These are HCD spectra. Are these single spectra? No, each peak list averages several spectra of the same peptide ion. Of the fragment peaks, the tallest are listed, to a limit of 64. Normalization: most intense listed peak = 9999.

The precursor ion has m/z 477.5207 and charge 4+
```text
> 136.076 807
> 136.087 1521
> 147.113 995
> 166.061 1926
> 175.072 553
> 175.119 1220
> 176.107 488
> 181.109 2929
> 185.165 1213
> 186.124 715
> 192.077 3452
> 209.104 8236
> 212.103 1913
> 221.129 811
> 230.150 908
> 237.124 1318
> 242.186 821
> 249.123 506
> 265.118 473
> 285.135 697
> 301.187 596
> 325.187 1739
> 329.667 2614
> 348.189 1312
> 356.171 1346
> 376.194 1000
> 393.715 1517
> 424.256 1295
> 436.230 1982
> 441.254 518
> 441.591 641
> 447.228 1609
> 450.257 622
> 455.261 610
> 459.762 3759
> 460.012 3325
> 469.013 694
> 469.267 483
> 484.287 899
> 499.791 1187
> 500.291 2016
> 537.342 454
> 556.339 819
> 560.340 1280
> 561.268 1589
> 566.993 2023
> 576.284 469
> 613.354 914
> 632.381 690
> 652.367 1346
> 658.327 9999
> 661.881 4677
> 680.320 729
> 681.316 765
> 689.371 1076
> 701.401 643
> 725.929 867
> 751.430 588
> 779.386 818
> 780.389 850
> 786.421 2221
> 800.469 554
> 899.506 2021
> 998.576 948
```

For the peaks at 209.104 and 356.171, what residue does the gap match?
Measured gap 147.067 versus residue mass 147.068: a match to phenylalanine (F).

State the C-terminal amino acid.
It is arginine (R).

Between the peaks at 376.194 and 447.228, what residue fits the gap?
Observed difference: 71.034. Matching residue: alanine (A). Residue mass: 71.037.

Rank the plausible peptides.
AHFTKPNIVIKPNANSR (high)

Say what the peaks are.
| m/z | ion |
|---|---|
| 175.119 | y1 |
| 376.194 | y3 |
| 447.228 | y4 |
| 658.327 | y6 |
| 329.667 | y6++ |
| 786.421 | y7 |
| 393.715 | y7++ |
| 899.506 | y8 |
| 450.257 | y8++ |
| 998.576 | y9 |
| 499.791 | y9++ |
| 613.354 | y11++ |
| 661.881 | y12++ |
| 441.591 | y12+++ |
| 725.929 | y13++ |
| 484.287 | y13+++ |
| 566.993 | y15+++ |
| 459.762 | y16++++ |
| 209.104 | b2 |
| 356.171 | b3 |
| 441.254 | y8-H2O++ |
| 779.386 | b7-NH3 |
| 181.109 | a2 |
| 212.103 | int PN |
| 221.129 | int FT-CO |
| 230.150 | int TK |
| 242.186 | int IK |
| 249.123 | int FT |
| 285.135 | int HF |
| 325.187 | int PNI |
| 424.256 | int PNIV |
| 537.342 | int PNIVI |
| 460.012 | y16++++ iso1 |